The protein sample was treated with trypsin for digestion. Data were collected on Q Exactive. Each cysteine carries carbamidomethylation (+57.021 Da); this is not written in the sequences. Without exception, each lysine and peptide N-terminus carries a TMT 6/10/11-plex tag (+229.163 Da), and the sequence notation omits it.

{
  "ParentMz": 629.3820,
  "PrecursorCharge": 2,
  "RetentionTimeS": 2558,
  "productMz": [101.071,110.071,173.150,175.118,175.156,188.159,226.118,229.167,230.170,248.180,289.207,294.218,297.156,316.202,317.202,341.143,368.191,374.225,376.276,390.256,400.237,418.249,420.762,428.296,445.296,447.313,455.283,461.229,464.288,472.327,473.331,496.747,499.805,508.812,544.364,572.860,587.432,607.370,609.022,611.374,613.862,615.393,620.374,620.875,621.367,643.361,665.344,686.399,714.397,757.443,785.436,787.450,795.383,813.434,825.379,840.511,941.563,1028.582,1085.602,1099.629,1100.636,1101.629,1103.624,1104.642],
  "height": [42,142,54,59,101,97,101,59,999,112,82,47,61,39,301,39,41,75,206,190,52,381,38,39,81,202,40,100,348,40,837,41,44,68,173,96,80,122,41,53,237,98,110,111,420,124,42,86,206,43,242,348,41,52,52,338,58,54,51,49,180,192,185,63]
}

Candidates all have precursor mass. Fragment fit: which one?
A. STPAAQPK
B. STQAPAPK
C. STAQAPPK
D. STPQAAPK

STPQAAPK, labeled D.

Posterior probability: 0.99
Peak annotations:
101.071: Imm-Q
230.170: whole tag
289.207: a1
297.156: int(PQA)
317.202: b1
368.191: int(PQAA)
376.276: y1
390.256: a2
400.237: b2-H2O
418.249: b2
420.762: y6²⁺
473.331: y2
544.364: y3
615.393: y4
620.374: precursor-H2O²⁺
620.875: precursor-NH3²⁺
643.361: b4
686.399: a5
714.397: b5
757.443: a6
785.436: b6
840.511: y6
941.563: y7